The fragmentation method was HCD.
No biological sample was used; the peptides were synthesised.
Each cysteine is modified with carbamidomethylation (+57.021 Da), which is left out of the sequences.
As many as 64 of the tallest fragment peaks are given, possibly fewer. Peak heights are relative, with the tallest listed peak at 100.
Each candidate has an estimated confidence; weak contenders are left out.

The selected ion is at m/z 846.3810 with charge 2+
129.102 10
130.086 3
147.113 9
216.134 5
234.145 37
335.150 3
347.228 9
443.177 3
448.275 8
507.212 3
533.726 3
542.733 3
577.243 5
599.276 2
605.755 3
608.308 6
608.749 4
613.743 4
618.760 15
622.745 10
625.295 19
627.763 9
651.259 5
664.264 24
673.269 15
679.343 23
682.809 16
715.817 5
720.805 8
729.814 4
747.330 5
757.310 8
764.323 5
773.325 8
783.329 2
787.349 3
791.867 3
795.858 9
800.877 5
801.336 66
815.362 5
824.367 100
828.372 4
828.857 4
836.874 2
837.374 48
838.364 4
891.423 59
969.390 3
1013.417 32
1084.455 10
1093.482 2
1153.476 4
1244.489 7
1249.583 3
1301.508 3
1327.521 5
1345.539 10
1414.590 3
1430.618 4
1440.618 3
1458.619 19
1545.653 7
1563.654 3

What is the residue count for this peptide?
15 residues in total.

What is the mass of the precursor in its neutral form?
The calculation (m/z − 1.00728) × 2 returns 1690.747 Da.

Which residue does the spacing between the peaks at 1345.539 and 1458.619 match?
The peaks are 113.080 apart, matching leucine or isoleucine (L/I) with residue mass 113.084.

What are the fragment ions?
  129.102 y1-H2O
  130.086 y1-NH3
  147.113 y1
  216.134 y2-H2O
  234.145 y2
  347.228 y3
  443.177 b4
  448.275 y4
  507.212 b9²⁺
  533.726 b10-H2O²⁺
  542.733 b10²⁺
  599.276 b5
  608.308 y5
  613.743 b11-H2O²⁺
  622.745 b11²⁺
  625.295 y11²⁺
  664.264 b12-H2O²⁺
  673.269 b12²⁺
  679.343 y6
  682.809 y12²⁺
  720.805 b13-H2O²⁺
  729.814 b13²⁺
  747.330 y13²⁺
  764.323 b14-H2O²⁺
  773.325 b14²⁺
  783.329 b7-H2O
  787.349 y14-NH3²⁺
  795.858 y14²⁺
  801.336 b7
  837.374 prec-H2O²⁺
  891.423 y8
  1013.417 b9
  1084.455 b10
  1093.482 y10
  1244.489 b11
  1249.583 y11
  1327.521 b12-H2O
  1345.539 b12
  1430.618 a13
  1440.618 b13-H2O
  1458.619 b13
  1545.653 b14

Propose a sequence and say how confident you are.
TPEDRSDPDACTISK
Estimated probability: 99%

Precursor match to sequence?
Theory gives m/z 846.3807; the error is then +0.4 ppm.

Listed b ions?
b4, b5, b7, b9, b10, b11, b12, b13 and b14.

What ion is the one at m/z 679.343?
The peak at m/z 679.343 comes from y6, that is, the last 6 residues (ACTISK), charge 1+.

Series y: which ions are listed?
y1, y2, y3, y4, y5, y6, y8, y10, y11, y12, y13 and y14.